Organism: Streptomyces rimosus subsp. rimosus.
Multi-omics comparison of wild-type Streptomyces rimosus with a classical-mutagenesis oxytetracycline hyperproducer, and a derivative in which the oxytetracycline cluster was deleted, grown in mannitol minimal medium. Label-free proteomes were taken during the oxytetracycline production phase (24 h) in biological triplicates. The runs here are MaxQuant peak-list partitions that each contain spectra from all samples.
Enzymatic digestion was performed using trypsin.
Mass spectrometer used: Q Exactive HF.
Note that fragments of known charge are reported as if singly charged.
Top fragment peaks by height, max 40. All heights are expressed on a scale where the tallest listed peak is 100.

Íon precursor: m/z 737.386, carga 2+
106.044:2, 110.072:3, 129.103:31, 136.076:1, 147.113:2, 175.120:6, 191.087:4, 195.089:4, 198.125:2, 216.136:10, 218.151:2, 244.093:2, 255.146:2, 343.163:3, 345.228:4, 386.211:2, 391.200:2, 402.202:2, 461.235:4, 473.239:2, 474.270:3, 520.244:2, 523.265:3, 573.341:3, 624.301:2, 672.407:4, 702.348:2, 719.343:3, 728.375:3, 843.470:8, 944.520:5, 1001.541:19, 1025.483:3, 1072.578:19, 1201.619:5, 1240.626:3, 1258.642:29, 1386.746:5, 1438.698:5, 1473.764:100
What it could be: {"SKGEAGTGNVVEAVR": "99%"}
PTMs: none | Calculated monoisotopic mass: 1472.7583 Da | Share of listed intensity explained: 74% | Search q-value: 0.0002 | Protein match: Pyridoxal 5'-phosphate synthase subunit PdxS (pdxS, A0ABY3ZAM8) | Organism: Streptomyces rimosus
Peak annotations: y1 = 175.12, b2-18 = 198.13, b2 = 216.14, b3-18 = 255.15, y3 = 345.23, b4 = 402.20, b5 = 473.24, y4 = 474.27, y5 = 573.34, y6 = 672.41, precursor-18^2 = 728.38, y8 = 843.47, y9 = 944.52, y10 = 1001.54, y11 = 1072.58, y12 = 1201.62, y13-18 = 1240.63, y13 = 1258.64, y14 = 1386.75, precursor = 1473.76